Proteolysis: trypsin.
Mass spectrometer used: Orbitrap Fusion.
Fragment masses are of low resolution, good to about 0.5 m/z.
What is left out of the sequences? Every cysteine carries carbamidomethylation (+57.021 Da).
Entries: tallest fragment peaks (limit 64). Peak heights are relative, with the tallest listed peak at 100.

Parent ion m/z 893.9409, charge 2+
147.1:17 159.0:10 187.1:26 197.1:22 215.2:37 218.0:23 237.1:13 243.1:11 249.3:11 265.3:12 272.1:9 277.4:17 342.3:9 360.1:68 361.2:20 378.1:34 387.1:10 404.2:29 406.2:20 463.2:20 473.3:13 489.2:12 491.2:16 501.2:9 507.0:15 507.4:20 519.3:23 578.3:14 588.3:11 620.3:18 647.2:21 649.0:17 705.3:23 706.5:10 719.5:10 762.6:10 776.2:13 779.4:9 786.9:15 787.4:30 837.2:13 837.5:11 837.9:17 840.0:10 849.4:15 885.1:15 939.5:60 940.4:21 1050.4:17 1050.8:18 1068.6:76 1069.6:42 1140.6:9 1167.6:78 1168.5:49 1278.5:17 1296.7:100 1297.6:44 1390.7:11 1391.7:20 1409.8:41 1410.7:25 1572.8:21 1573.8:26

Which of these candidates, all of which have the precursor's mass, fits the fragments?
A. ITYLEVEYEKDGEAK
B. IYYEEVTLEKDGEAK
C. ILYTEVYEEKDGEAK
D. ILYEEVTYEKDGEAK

A fits best. Matched fragment ions of the b and y series: 22 for A, 9 for B, 15 for C and 9 for D.

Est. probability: 0.99
Peak labels: 147.1 is y1 | 187.1 is a2 | 197.1 is b2-H2O | 215.2 is b2 | 218.0 is y2 | 360.1 is b3-H2O | 361.2 is b3-H2O M+1 | 378.1 is b3 | 387.1 is y4-NH3 | 404.2 is y4 | 463.2 is a4 | 473.3 is b4-H2O | 491.2 is b4 | 501.2 is y5-H2O | 519.3 is y5 | 620.3 is b5 | 647.2 is y6 | 649.0 is y11^2 | 705.3 is y12^2 | 719.5 is b6 | 776.2 is y7 | 787.4 is y13^2 | 837.5 is y14^2 | 885.1 is prec-H2O^2 | 939.5 is y8 | 940.4 is y8 M+1 | 1068.6 is y9 | 1069.6 is y9 M+1 | 1140.6 is b9 | 1167.6 is y10 | 1168.5 is y10 M+1 | 1278.5 is y11-H2O | 1296.7 is y11 | 1297.6 is y11 M+1 | 1391.7 is y12-H2O | 1409.8 is y12 | 1410.7 is y12 M+1 | 1572.8 is y13 | 1573.8 is y13 M+1